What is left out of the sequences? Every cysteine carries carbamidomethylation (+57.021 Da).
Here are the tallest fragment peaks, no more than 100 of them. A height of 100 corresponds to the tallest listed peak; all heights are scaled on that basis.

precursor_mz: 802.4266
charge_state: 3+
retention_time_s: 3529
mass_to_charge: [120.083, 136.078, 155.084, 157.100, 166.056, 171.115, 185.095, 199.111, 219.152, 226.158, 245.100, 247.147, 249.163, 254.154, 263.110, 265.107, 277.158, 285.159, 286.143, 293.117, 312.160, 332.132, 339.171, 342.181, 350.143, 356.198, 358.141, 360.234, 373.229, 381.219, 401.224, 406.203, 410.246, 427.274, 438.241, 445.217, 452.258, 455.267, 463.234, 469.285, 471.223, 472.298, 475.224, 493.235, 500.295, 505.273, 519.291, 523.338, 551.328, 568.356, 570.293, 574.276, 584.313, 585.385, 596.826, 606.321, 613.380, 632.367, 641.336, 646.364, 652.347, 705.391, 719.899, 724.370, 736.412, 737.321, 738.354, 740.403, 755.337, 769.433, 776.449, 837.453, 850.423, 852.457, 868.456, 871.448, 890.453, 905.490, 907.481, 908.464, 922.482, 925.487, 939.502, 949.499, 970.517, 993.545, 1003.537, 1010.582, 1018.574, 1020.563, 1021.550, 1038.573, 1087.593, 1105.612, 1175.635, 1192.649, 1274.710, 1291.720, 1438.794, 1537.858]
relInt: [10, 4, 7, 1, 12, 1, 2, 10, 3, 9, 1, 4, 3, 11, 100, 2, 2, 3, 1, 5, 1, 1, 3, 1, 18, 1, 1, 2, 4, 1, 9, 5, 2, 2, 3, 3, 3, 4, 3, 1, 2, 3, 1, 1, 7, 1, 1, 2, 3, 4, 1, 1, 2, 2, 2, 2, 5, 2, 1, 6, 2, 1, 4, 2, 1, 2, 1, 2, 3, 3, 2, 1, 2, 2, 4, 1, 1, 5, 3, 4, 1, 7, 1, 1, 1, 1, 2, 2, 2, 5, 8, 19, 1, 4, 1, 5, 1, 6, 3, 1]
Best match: VANGLLGDQGLPGVFVLYELSPM[Oxidation]
Chance of being right: 99%
Modifications: oxidation on M23
Formula: C110H173N25O33S
Source protein: Endoplasmic reticulum-Golgi intermediate compartment protein 3 (ERGIC3, Q9Y282)
Position in protein: 308-330
Precursor neutral mass: 2404.258 Da
Stretches of unproven order: V1-A2, G7-D8, Q9-G10, P12-G13, Y18-L20
Ion assignments: 120.083 is immonium F, 136.078 is immonium Y, 155.084 is int PG, 157.100 is int GV, 166.056 is y1+, 171.115 is b2+, 185.095 is int SP, 199.111 is y2-CH4SO+, 219.152 is int VF-CO, 245.100 is y2-H2O+, 247.147 is int VF, 249.163 is int LY-CO, 254.154 is int PGV, 263.110 is y2+, 277.158 is int LY, 285.159 is b3+, 286.143 is y3-CH4SO+, 293.117 is int YE, 332.132 is y3-H2O+, 342.181 is b4+, 350.143 is y3+, 356.198 is int ANGL, 358.141 is int GDQG, 360.234 is int FVL, 401.224 is int PGVF, 406.203 is int LYE, 427.274 is a5+, 438.241 is b5-NH3+, 445.217 is y4-H2O+, 455.267 is b5+, 493.235 is int YELS, 500.295 is int PGVFV, 505.273 is int VLYE, 519.291 is int LYEL, 551.328 is b6-NH3+, 568.356 is b6+, 613.380 is int PGVFVL, 737.321 is y6-H2O+, 740.403 is b8+, 755.337 is y6+, 907.481 is b10-H2O+, 908.464 is b10-NH3+, 925.487 is b10+, 1010.582 is a11+, 1020.563 is b11-H2O+, 1021.550 is b11-NH3+, 1038.573 is b11+, 1192.649 is b13+, 1291.720 is b14+, 1438.794 is b15+, 1537.858 is b16+

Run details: Sample: Homo sapiens. Fragmentation | HCD.